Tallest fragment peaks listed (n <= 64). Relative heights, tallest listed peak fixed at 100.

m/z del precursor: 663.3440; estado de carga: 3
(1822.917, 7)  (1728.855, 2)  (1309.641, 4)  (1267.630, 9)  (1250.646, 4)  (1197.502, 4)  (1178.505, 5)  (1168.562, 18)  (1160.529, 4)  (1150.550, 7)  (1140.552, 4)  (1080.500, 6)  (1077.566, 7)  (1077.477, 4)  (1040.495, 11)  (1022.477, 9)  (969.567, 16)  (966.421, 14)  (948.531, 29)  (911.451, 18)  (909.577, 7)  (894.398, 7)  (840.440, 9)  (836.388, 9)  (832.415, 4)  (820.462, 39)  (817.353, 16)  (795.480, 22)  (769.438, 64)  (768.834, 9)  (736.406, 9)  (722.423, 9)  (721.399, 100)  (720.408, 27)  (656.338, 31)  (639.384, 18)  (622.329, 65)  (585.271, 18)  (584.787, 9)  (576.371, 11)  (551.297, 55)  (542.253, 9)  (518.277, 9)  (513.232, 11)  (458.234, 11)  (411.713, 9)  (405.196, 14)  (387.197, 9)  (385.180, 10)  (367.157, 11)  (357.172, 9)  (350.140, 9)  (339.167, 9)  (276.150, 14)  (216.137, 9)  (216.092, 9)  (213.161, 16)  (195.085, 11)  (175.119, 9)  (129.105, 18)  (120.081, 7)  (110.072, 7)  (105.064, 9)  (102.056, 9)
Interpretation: SGGKQPTPSAEQVVATFQR
P(correct): 0.99
PTMs: none; Precursor mass error: -1.1 ppm; Explained intensity: 50%; Bonds covered: 9 of 18; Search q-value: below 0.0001; Protein: Prefoldin subunit 2 (LOC109055674, A0A8C1XSP5); Precursor neutral mass: 1987.010 Da
Marked peaks:
| m/z | ion |
|---|---|
| 175.119 | y(1) |
| 551.297 | y(4) |
| 276.150 | y(4)++ |
| 622.329 | y(5) |
| 721.399 | y(6) |
| 820.462 | y(7) |
| 948.531 | y(8) |
| 1077.566 | y(9) |
| 458.234 | b(5) |
| 656.338 | b(7) |
| 911.451 | b(10) |
| 1040.495 | b(11) |
| 1168.562 | b(12) |
| 584.787 | b(12)++ |
| 1267.630 | b(13) |
| 411.713 | b(9)-H2O++ |
| 1022.477 | b(11)-H2O |
| 1150.550 | b(12)-H2O |
| 513.232 | PSAEQ internal |
| 102.056 | imm E |
| 120.081 | imm F |

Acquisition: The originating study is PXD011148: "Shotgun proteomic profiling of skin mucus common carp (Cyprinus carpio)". Organism(s): Cyprinus carpio. The sample: material: skin mucus; treatment: Ichthyophthirius multifiliis exposure by cohabitation; time: 1 day post-exposure; group: exposed 1 day. The proteins underwent trypsin digestion. The experiment used TripleTOF 5600 as its mass spectrometer.